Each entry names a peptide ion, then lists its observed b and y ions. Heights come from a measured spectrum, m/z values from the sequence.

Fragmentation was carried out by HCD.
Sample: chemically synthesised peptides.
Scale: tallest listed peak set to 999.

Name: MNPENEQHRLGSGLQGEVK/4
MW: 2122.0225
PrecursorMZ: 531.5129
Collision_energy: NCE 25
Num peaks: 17
147.113 33 y1
246.091 138 b2
246.181 42 y2
432.245 37 y4
551.289 9 y15^3+
560.304 29 y5
572.328 16 y11^2+
594.303 11 y16^3+
626.654 999 y17^3+
640.857 11 y12^2+
664.668 197 y18^3+
704.886 14 y13^2+
725.828 7 b13^2+
769.408 7 y14^2+
782.370 9 b14^2+
826.429 45 y15^2+
890.950 12 y16^2+

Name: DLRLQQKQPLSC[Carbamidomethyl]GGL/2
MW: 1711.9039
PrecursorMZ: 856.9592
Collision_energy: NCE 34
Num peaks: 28
132.102 107 y1
189.123 75 y2
229.118 61 b2
246.145 98 y3
385.219 345 b3
406.175 393 y4
493.208 300 y5
498.303 139 b4
505.791 268 b8^2+
554.317 168 b9^2+
606.292 62 y6
610.859 95 b10^2+
626.362 360 b5
654.375 54 b11^2+
703.344 999 y7
734.390 58 b12^2+
742.904 24 y13^2+
754.421 451 b6
762.901 39 b13^2+
791.412 41 b14^2+
799.446 109 y14^2+
831.403 53 y8
882.516 714 b7
959.498 58 y9
1010.574 968 b8
1107.627 32 b9
1220.711 180 b10
1307.743 59 b11

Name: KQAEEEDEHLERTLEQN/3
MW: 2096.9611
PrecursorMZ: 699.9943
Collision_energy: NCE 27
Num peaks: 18
110.071 236 imm(H)
133.061 456 y1
261.119 226 y2
390.162 121 y3
548.731 563 b9^2+
570.294 203 y9^2+
605.273 184 b10^2+
634.815 505 y10^2+
756.850 104 y12^2+
821.371 98 y13^2+
830.353 534 b7
854.910 296 b14^2+
919.432 821 b15^2+
921.411 999 y15^2+
959.395 268 b8
983.461 563 b16^2+
985.440 454 y16^2+
1002.521 422 y8

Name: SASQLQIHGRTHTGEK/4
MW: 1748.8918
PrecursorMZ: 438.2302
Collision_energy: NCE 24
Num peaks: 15
147.113 55 y1
159.076 261 b2
246.108 19 b3
433.230 28 b8^2+
434.225 163 y4
443.230 37 y8^2+
459.585 118 y12^3+
487.251 51 b5
502.271 58 y13^3+
511.760 86 y9^2+
531.281 999 y14^3+
554.961 117 y15^3+
568.302 72 y10^2+
632.331 150 y11^2+
688.873 358 y12^2+

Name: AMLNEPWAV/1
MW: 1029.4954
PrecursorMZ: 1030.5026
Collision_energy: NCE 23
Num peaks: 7
472.255 999 y4
559.254 184 b5
601.298 92 y5
715.341 51 y6
828.425 85 y7
842.387 146 b7
913.424 374 b8

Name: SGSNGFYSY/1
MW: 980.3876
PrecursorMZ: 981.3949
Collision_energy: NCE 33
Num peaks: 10
145.061 260 b2
182.081 239 y1
232.093 280 b3
269.113 701 y2
346.136 258 b4
403.157 999 b5
432.177 269 y3
550.226 576 b6
713.289 247 b7
800.321 114 b8

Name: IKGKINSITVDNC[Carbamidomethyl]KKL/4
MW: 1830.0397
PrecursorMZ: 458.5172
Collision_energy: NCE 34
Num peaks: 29
132.102 854 y1
242.186 228 b2
260.197 726 y2
274.665 146 y4^2+
299.208 195 b3
331.686 500 y5^2+
371.235 94 b7^2+
388.292 443 y3
389.200 401 y6^2+
427.303 190 b4
427.777 123 b8^2+
431.227 124 y11^3+
438.734 408 y7^2+
478.300 194 b9^2+
489.258 843 y8^2+
530.628 367 y14^3+
548.323 437 y4
567.322 100 b15^3+
573.326 591 y15^3+
589.316 161 y10^2+
662.365 520 y5
702.879 258 y12^2+
741.462 352 b7
777.392 999 y6
795.438 132 y14^2+
876.461 470 y7
977.508 889 y8
1090.593 93 y9
1291.667 56 y11